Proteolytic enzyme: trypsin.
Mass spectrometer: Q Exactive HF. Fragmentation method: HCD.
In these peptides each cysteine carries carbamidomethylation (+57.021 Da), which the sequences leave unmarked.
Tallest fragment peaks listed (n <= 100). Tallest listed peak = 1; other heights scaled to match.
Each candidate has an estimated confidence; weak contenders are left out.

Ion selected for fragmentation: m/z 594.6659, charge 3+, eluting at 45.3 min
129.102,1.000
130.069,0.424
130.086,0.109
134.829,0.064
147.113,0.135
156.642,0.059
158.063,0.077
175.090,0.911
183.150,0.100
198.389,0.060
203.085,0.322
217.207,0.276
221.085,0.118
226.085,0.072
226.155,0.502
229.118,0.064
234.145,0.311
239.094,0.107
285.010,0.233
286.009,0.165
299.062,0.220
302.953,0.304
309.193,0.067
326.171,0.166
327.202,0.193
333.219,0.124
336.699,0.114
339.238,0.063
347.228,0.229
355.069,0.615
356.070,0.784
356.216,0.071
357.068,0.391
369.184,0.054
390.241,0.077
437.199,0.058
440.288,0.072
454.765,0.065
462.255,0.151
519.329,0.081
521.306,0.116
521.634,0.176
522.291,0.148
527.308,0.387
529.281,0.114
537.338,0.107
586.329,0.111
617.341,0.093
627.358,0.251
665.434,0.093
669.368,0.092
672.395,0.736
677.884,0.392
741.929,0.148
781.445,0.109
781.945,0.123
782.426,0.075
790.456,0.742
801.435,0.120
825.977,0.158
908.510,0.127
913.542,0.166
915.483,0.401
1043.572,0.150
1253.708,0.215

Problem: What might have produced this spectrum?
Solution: MAPKTPIKNEPIDLSK
Confidence: very strong
Alternatives: nothing close

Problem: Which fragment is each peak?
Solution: 147.113 = y1; 234.145 = y2; 347.228 = y3; 462.255 = y4; 672.395 = y6; 336.699 = y6²⁺; 801.435 = y7; 915.483 = y8; 1043.572 = y9; 522.291 = y9²⁺; 1253.708 = y11; 627.358 = y11²⁺; 677.884 = y12²⁺; 741.929 = y13²⁺; 790.456 = y14²⁺; 527.308 = y14³⁺; 825.977 = y15²⁺; 203.085 = b2; 529.281 = b5; 129.102 = y1-H2O; 130.086 = y1-NH3; 669.368 = y12-NH3²⁺; 781.445 = y14-H2O²⁺; 781.945 = y14-NH3²⁺; 175.090 = a2; 226.155 = internal PK; 229.118 = internal ID; 309.193 = internal PKT-H2O; 326.171 = internal PID; 327.202 = internal PKT; 339.238 = internal PIK; 440.288 = internal KTPI; 537.338 = internal PKTPI; 665.434 = internal PKTPIK